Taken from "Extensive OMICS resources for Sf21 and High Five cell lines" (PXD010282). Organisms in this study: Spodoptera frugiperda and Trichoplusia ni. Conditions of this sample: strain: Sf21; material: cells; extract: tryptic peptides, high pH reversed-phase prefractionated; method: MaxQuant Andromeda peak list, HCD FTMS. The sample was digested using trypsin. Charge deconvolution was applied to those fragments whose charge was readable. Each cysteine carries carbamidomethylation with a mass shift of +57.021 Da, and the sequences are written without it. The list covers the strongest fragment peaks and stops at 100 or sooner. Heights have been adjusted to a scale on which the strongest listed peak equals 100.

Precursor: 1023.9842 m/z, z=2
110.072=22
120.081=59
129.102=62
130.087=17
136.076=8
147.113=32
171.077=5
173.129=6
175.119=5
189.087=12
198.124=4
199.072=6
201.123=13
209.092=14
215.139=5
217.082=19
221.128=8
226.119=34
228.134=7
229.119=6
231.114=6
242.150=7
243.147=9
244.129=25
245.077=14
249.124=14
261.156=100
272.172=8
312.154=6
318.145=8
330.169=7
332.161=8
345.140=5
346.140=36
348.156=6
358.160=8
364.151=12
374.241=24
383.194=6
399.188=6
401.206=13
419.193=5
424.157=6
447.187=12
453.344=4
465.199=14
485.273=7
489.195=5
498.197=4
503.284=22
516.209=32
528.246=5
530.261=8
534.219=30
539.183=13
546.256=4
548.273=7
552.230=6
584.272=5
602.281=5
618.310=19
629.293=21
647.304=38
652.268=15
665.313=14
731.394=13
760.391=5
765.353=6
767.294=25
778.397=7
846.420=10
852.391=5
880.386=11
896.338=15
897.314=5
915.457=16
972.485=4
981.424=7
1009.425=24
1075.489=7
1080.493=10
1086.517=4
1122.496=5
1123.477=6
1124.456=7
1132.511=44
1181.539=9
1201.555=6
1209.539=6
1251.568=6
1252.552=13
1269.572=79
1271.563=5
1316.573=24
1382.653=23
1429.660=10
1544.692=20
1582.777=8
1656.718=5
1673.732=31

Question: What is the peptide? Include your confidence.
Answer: DTFTSLIHGNDDIDEINK
Estimated probability: 99%

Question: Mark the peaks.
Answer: 147.113: y1, 261.156: y2, 374.241: y3, 503.284: y4, 618.310: y5, 731.394: y6, 846.420: y7, 1075.489: y9, 1132.511: y10, 1269.572: y11, 1382.653: y12, 1582.777: y14, 217.082: b2, 364.151: b3, 465.199: b4, 552.230: b5, 665.313: b6, 778.397: b7, 915.457: b8, 972.485: b9, 1086.517: b10, 1201.555: b11, 1316.573: b12, 1429.660: b13, 1544.692: b14, 1673.732: b15, 129.102: y1-H2O, 130.087: y1-NH3, 243.147: y2-H2O, 244.129: y2-NH3, 485.273: y4-H2O, 1251.568: y11-H2O, 1252.552: y11-NH3, 199.072: b2-H2O, 346.140: b3-H2O, 447.187: b4-H2O, 534.219: b5-H2O, 647.304: b6-H2O, 760.391: b7-H2O, 1656.718: b15-NH3, 189.087: a2, 173.129: internal-SL-CO, 201.123: internal-SL, 221.128: internal-TF-CO, 228.134: internal-IN, 229.119: internal-DI, 231.114: internal-TF-H2O, 245.077: internal-DE, 249.124: internal-TF, 358.160: internal-IDE, 424.157: internal-HGND, 110.072: immonium H, 120.081: immonium F